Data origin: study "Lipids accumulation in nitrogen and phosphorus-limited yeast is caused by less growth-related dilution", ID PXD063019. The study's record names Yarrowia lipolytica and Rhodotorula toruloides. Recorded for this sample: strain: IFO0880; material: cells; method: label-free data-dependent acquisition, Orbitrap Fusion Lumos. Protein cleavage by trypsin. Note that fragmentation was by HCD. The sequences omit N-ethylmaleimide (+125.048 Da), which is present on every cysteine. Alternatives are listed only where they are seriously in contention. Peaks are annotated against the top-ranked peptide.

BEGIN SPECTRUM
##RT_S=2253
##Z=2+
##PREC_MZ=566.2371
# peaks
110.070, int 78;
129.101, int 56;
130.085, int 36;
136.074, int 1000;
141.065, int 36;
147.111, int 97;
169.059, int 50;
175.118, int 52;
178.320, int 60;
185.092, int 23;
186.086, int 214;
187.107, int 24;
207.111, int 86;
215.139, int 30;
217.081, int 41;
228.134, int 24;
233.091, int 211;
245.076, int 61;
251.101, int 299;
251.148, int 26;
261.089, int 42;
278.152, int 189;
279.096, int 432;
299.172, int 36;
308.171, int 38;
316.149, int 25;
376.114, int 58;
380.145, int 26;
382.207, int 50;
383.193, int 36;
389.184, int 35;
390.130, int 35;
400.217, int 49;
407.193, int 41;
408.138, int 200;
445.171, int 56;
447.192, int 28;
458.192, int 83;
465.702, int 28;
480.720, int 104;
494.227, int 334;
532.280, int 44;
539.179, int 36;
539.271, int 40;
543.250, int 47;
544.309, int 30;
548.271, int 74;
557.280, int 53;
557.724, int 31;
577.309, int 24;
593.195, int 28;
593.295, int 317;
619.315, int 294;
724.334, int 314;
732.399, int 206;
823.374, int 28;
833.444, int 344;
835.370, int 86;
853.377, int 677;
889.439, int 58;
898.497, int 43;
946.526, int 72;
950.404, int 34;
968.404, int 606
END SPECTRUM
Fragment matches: 136.074 = imm(Y), 853.377 = y7, 968.404 = y8, 279.096 = b2, 494.227 = y4, 593.295 = y5, 724.334 = y6, 251.101 = a2, 408.138 = b3, 278.152 = y2, 147.111 = y1, 835.370 = y7-H2O, 245.076 = int. DE, 376.114 = int. DEM, 129.101 = y1-H2O, 261.089 = b2-H2O, 407.193 = y3, 217.081 = int. SQ[+0.9840], 130.085 = y1-NH3, 539.179 = b4, 389.184 = y3-H2O, 390.130 = b3-H2O, 557.724 = precursor-NH3++, 447.192 = int. EMVS, 380.145 = a3, 316.149 = int. VSQ[+0.9840], 187.107 = int. VS
Hits:
* YDEMVSQ[+0.9840]MK (confidence 0.99)
Modified residues: deamidation on Q7
Chemical formula: C47H74N10O18S2
Bonds covered: 8 of 8
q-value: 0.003